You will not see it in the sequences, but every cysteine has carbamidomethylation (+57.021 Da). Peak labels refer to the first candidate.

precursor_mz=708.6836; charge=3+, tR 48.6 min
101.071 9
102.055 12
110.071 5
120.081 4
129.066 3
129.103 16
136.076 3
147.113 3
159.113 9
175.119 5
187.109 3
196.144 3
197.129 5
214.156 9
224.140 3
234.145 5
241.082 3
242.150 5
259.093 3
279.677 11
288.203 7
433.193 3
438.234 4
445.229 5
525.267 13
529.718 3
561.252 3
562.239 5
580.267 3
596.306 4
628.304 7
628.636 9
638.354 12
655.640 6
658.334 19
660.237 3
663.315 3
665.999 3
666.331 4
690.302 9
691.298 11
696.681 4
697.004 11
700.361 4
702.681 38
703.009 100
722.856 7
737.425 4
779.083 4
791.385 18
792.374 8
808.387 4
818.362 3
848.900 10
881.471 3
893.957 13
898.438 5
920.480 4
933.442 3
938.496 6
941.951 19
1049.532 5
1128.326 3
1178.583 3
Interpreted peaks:
703.01,precursor-NH3^3+
702.68,precursor-H2O^3+
941.95,y16^2+
658.33,y11^2+
791.39,y13^2+
525.27,b5-H2O
102.06,imm(E)
279.68,y4^2+
848.90,y14^2+
159.11,SV-CO internal
214.16,a2
628.64,y16^3+ isotope
101.07,a1
628.30,y16^3+
722.86,y12^2+
898.44,y15^2+
110.07,imm(H)
445.23,y7^2+
175.12,y1
242.15,b2
666.33,y17^3+ isotope
187.11,SV internal
666.00,y17^3+
663.32,b6-NH3
933.44,y16-NH3^2+
224.14,b2-H2O
Match: QLSVDHEPSIESEDIRNR
Match confidence: 0.99
Modified residues: none
Chemical formula: C87H142N28O34
Error: +2.2 ppm
Matched intensity: 63%
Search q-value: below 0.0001
Neutral mass: 2123.029 Da

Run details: The sample: material: tempeh; extract: SDS lysate, S-Trap tryptic peptides. For digestion, trypsin was used. Precursors were fragmented using HCD; instrument: Orbitrap Exploris 480.